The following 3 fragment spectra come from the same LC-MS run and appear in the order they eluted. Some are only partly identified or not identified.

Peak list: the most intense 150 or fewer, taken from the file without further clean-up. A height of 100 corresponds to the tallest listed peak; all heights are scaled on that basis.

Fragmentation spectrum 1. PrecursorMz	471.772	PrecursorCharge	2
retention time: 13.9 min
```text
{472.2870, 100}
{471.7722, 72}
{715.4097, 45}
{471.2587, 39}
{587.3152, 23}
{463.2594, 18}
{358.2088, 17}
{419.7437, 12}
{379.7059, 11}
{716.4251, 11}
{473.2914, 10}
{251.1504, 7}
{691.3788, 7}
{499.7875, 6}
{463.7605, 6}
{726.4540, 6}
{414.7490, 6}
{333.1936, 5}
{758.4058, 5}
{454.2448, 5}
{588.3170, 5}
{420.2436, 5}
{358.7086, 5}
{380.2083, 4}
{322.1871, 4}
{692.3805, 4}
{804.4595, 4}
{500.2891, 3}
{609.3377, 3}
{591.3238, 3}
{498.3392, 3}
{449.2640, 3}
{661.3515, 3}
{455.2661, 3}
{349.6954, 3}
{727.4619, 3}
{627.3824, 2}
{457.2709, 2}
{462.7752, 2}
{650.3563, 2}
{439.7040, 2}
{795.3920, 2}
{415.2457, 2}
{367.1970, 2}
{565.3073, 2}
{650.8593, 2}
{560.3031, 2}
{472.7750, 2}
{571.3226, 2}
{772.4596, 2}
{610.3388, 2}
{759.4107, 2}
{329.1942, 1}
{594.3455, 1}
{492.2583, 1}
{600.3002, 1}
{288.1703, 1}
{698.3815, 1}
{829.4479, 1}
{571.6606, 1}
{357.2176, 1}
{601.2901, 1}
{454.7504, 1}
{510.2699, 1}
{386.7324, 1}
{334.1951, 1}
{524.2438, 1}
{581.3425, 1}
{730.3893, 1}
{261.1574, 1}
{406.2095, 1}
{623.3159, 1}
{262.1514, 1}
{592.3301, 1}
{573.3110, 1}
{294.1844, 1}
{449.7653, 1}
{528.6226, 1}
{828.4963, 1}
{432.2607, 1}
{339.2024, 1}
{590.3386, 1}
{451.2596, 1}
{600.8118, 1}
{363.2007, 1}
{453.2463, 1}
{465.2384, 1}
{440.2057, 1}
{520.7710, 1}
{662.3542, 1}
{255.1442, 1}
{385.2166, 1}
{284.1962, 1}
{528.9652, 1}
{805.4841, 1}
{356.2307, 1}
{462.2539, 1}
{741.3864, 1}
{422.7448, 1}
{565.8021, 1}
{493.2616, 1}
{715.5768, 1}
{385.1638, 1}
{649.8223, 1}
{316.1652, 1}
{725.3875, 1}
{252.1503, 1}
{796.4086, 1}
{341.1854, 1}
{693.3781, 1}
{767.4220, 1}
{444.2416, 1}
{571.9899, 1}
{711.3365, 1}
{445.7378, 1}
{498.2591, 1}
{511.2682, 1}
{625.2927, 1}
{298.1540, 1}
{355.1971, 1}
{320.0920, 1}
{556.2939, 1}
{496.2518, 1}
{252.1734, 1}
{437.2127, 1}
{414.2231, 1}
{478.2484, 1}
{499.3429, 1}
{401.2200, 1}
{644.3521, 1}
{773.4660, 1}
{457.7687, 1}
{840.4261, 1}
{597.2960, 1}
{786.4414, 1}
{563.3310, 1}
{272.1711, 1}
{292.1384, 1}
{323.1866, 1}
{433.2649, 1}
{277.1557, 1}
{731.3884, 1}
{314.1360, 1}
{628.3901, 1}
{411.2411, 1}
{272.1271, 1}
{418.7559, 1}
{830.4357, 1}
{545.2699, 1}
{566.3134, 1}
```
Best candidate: NIKDPLSR (80%)
Assignments: y2 = 262.1514; y5 = 587.3152; y6 = 715.4097; y6++ = 358.2088; y7 = 828.4963; y7++ = 414.7490; b3 = 356.2307; y4-NH3 = 455.2661; y6-NH3 = 698.3815; y6-NH3++ = 349.6954; b3-NH3 = 339.2024; b4-H2O = 453.2463; prec-NH3++ = 463.2594; prec++ = 471.7722; y6++ 13C = 358.7086; prec-NH3++ 13C = 463.7605; y5 13C = 588.3170

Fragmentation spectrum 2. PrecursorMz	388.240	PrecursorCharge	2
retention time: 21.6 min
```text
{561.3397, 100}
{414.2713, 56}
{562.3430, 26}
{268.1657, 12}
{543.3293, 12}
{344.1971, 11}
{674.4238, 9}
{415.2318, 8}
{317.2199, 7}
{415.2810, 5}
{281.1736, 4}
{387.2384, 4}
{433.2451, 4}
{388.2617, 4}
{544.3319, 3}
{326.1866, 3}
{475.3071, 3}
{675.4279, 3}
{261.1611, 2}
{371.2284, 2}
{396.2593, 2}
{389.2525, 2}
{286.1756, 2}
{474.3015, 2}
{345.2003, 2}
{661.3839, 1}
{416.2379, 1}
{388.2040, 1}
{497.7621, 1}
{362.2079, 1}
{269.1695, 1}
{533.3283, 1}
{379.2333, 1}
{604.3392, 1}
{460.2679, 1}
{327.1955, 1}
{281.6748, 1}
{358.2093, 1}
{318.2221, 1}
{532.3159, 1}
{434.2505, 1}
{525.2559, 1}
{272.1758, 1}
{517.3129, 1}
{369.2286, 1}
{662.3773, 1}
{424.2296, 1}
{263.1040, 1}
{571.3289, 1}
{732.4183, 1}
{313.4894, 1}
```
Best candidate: TLFPVAK (98%)
Assignments: y3 = 317.2199; y4 = 414.2713; y5 = 561.3397; y5++ = 281.1736; y6 = 674.4238; b3 = 362.2079; y4-H2O = 396.2593; b3-H2O = 344.1971; prec-H2O++ = 379.2333; internal LF = 261.1611; internal PVA = 268.1657; internal FPVA = 415.2318; internal PVA 13C = 269.1695; y5++ 13C = 281.6748; y3 13C = 318.2221; b3-H2O 13C = 345.2003; internal FPVA 13C = 416.2379; y5 13C = 562.3430; y6 13C = 675.4279

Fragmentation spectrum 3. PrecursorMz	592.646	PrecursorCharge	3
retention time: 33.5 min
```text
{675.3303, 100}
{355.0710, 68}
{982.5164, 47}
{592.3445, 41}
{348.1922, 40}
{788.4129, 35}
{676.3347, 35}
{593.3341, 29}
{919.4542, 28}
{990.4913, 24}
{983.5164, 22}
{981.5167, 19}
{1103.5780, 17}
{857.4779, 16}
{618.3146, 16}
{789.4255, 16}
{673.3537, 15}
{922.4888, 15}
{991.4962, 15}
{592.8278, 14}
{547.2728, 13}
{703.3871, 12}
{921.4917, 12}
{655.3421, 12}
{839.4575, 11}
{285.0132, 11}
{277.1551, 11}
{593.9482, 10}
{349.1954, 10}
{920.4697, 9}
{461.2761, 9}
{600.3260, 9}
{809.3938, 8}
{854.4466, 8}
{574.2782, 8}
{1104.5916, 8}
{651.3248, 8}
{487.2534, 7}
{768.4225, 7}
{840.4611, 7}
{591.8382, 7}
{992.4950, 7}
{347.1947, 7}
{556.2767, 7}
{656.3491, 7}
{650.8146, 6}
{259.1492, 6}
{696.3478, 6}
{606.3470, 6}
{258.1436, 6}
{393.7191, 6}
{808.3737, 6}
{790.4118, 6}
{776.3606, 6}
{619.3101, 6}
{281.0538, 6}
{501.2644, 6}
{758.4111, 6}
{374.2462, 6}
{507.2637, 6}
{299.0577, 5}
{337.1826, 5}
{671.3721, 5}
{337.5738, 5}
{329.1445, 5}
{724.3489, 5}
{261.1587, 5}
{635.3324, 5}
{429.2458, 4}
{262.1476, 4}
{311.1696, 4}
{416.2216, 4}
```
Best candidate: SVASTQVLAMIGAAEAEK (99%)
Assignments: y3 = 347.1947; y5 = 547.2728; y6 = 618.3146; y7 = 675.3303; y8 = 788.4129; y9 = 919.4542; y10 = 990.4913; y11 = 1103.5780; b3 = 258.1436; b6 = 574.2782; b7 = 673.3537; b9 = 857.4779; b6-H2O = 556.2767; b7-H2O = 655.3421; b8-H2O = 768.4225; b9-H2O = 839.4575; internal GAAE = 329.1445; b7-H2O 13C = 656.3491; y7 13C = 676.3347; b9-H2O 13C = 840.4611; y10 13C = 991.4962; y10 13C2 = 992.4950

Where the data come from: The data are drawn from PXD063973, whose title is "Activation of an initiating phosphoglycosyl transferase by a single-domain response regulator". The sample was sourced from Myxococcus xanthus DK 1622. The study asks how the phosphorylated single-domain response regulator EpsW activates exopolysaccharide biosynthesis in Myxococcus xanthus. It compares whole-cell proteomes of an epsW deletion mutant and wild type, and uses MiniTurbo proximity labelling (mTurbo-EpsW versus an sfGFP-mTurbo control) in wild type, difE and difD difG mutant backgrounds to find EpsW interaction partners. Experimental condition: strain: DK1622 background; material: cells. Peptides were produced with trypsin as the protease. Run on Orbitrap Exploris 480, fragmented with HCD.